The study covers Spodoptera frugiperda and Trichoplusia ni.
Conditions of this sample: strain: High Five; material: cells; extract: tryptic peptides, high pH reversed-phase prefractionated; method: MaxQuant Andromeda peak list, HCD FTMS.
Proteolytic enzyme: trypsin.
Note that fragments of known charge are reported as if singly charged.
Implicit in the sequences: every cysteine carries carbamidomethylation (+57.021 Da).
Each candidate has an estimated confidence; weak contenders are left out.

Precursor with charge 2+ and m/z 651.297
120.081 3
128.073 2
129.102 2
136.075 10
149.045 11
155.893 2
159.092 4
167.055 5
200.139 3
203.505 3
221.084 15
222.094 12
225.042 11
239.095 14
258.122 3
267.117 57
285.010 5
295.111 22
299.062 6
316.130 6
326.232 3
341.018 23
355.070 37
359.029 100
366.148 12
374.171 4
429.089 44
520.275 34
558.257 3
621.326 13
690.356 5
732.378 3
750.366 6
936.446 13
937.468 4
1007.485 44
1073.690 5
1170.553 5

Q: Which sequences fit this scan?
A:
- MYAWETPFEK (0.99)

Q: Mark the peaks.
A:
mz,ion
120.081,imm F
129.102,y1-H2O
136.075,imm Y
159.092,imm W
258.122,int AW
267.117,a2
295.111,b2
316.130,int WE
366.148,b3
374.171,int PFE
520.275,y4
621.326,y5
750.366,y6
936.446,y7
1007.485,y8
1170.553,y9

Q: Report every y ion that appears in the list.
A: y4, y5, y6, y7, y8 and y9.